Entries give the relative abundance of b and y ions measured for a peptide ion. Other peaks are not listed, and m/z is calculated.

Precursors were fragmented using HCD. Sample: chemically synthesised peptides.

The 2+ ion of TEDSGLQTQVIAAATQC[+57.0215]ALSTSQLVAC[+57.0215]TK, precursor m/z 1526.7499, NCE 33
479.228 100 y4;
408.191 49 y3;
1094.551 49 y10;
906.471 40 y8;
578.297 39 y5;
691.381 35 y6;
1278.672 24 y12;
603.262 23 b6;
1059.495 22 b10;
248.160 21 y2;
731.321 18 b7;
832.368 18 b8;
1207.635 16 y11;
1667.809 16 y15;
1007.519 15 y9;
1738.846 15 y16;
1438.703 14 y13;
819.439 14 y7;
960.427 13 b9;
1994.005 13 y19;
231.098 10 b2

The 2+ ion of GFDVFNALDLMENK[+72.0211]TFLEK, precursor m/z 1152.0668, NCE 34
320.124 100 b3;
205.097 33 b2;
1211.598 28 y9;
637.356 25 y5;
1439.709 25 y11;
536.308 24 y4;
1080.557 20 y8;
951.515 19 y7;
389.239 19 y3;
837.472 18 y6;
1324.682 18 y10;
276.155 15 y2;
419.193 13 b4;
147.113 11 y1;
1552.793 11 y12;
751.341 9 b7;
1623.830 8 y13;
1737.873 8 y14

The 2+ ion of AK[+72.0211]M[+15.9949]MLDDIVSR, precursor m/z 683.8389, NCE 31
272.160 100 b2;
948.482 63 y8;
704.357 58 y6;
817.441 53 y7;
1095.517 50 y9;
175.119 47 y1;
474.303 27 y4;
262.151 27 y2;
419.196 23 b3;
589.330 20 y5;
361.219 17 y3;
548.262 13 y9²⁺;
648.320 9 y10²⁺;
550.236 9 b4;
332.164 3 b5²⁺;
778.347 3 b6;
447.191 2 b7²⁺;
553.267 1 b9²⁺

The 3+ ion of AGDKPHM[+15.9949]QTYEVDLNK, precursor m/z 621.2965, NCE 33
147.113 100 y1;
261.156 61 y2;
717.378 55 y6;
374.240 45 y3;
606.299 44 b6;
637.777 43 b11²⁺;
880.441 43 y7;
588.335 37 y5;
744.825 34 b13²⁺;
981.489 33 y8;
489.267 33 y4;
129.066 26 b2;
441.200 21 b8²⁺;
745.851 20 y12²⁺;
377.171 17 b7²⁺;
303.653 16 b6²⁺;
491.724 16 b9²⁺;
244.093 14 b3;
753.335 13 b7;
895.923 12 y15²⁺;
1109.547 9 y9;
573.256 9 b10²⁺;
372.188 9 b4;
687.311 8 b12²⁺;
697.324 7 y11²⁺;
1256.583 7 y10;
809.898 5 y13²⁺;
867.412 5 y14²⁺

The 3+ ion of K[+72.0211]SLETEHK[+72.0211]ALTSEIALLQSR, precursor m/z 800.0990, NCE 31
800.499 100 y7;
687.415 26 y6;
616.378 18 y5;
503.294 16 y4;
584.796 12 b9²⁺;
1117.621 9 y10;
1016.573 9 y9;
288.155 9 b2;
1099.587 8 y19²⁺;
549.277 7 b8²⁺;
390.210 7 y3;
262.151 5 y2;
1301.742 5 y12;
929.541 5 y8;
175.119 5 y1;
691.862 5 b11²⁺;
641.338 5 b10²⁺;
1230.705 5 y11;
1168.584 4 b9;
1281.668 4 b10;
401.239 4 b3;
1056.071 3 y18²⁺;
897.431 3 b7;
201.123 3 b3²⁺;
999.529 3 y17²⁺;
530.282 2 b4;
760.372 1 b6;
1097.547 1 b8;
819.962 1 y14²⁺;
735.378 1 b12²⁺;
1382.716 1 b11;
449.219 1 b7²⁺;
856.441 1 b14²⁺;
948.502 1 b16²⁺;
935.007 1 y16²⁺;
1501.858 1 y13;
252.150 1 y4²⁺;
1069.073 1 b18²⁺;
1469.748 1 b12;
1869.008 1 y16;
1638.917 1 y14;
308.692 1 y5²⁺;
631.330 1 b5;
1782.912 1 b15

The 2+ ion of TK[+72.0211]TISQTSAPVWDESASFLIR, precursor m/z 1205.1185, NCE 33
1419.727 100 y12;
302.171 81 b2;
175.119 79 y1;
403.219 76 b3;
922.499 47 y8;
288.203 26 y2;
1490.764 23 y13;
793.457 20 y7;
1577.796 19 y14;
1223.605 17 y10;
1037.526 16 y9;
1678.844 15 y15

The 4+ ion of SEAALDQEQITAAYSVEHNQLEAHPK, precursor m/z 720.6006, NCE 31
217.082 100 b2;
897.942 95 y16²⁺;
244.166 94 y2;
288.119 78 b3;
811.900 74 y14²⁺;
776.381 64 y13²⁺;
847.418 58 y15²⁺;
359.156 52 b4;
954.484 36 y17²⁺;
694.849 36 y12²⁺;
472.240 33 b5;
972.427 32 b9;
1018.513 21 y18²⁺;
452.262 17 y4;
1202.591 17 y10;
936.490 16 y8;
715.326 14 b7;
1073.549 14 y9;
381.224 13 y3;
537.278 12 y9²⁺;
147.113 12 y1;
581.304 12 y5;
587.267 11 b6;
1204.578 11 y21²⁺;
844.368 11 b8;
1551.755 11 y13;
651.333 10 y11²⁺;
803.387 10 y21³⁺;
1301.660 9 y11;
694.388 7 y6;
1083.035 7 y19²⁺;
1388.692 7 y12;
601.799 6 y10²⁺;
822.447 5 y7;
1085.511 5 b10;
888.440 4 y24³⁺;
1147.064 3 y20²⁺;
1214.567 3 b22²⁺;
517.923 2 y13³⁺;
1622.792 2 y14;
1261.120 2 y22²⁺;
722.359 1 y19³⁺;
1186.559 1 b11

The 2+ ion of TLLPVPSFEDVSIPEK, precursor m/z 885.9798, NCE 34
215.139 100 b2;
373.208 72 y3;
1247.615 63 y11;
624.311 29 y11²⁺;
1443.737 19 y13;
1150.563 14 y10;
573.324 13 y5;
1063.531 12 y9;
147.113 11 y1;
328.223 9 b3;
672.393 8 y6;
787.420 8 y7;
425.276 7 b4;
916.462 7 y8;
486.292 7 y4;
1346.684 5 y12;
276.155 4 y2

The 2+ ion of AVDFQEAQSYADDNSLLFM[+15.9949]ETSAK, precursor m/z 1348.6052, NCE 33
286.140 100 b3;
829.376 60 y7;
682.308 44 y6;
942.460 40 y8;
690.309 40 b6;
535.272 40 y5;
406.230 39 y4;
171.113 35 b2;
305.182 31 y3;
218.150 21 y2;
1557.710 17 y14;
1055.544 16 y9;
433.208 14 b4;
147.113 13 y1;
561.267 13 b5;
761.346 12 b7;
1256.619 12 y11;
1142.576 12 y10;
1371.646 10 y12

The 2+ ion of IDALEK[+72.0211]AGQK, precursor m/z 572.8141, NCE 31
229.118 100 b2;
732.389 88 y6;
300.155 73 b3;
916.510 65 y8;
1031.537 59 y9;
845.473 52 y7;
147.113 36 y1;
403.230 30 y4;
332.193 25 y3;
603.346 20 y5;
275.171 7 y2;
413.239 6 b4;
423.240 5 y7²⁺;
813.435 1 b7;
458.759 1 y8²⁺